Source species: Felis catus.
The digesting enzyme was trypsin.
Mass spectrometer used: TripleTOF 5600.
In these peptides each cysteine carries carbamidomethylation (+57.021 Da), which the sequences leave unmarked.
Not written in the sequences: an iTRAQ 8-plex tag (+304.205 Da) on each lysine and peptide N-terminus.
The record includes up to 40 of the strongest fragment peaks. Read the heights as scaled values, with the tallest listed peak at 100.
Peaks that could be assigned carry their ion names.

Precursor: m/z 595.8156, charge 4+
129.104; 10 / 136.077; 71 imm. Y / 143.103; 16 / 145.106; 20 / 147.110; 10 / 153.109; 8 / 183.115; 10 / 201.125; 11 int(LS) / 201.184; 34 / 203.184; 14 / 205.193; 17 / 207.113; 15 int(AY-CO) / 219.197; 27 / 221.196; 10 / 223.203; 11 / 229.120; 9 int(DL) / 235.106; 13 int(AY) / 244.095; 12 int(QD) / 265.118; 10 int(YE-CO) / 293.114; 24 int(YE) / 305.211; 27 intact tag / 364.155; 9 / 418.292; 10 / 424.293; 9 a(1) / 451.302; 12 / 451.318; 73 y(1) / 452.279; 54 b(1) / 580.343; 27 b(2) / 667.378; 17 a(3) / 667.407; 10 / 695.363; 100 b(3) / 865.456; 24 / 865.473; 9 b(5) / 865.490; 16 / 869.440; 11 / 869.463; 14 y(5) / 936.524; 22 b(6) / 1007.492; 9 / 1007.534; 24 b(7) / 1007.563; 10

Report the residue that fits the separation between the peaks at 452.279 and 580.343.
The two peaks differ by 128.064; this matches glutamine (Q), residue mass 128.059.

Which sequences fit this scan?
FQDLGAAYEVLSDSEK, probability 0.99

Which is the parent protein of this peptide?
DnaJ homolog subfamily B member 11 (DNAJB11, A0ABI7Z6K5), residues 67 to 82.

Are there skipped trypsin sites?
Count: 0.

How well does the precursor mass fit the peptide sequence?
With a calculated m/z of 595.8178, the error comes to -3.6 ppm.

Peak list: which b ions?
b1, b2, b3, b5, b6 and b7.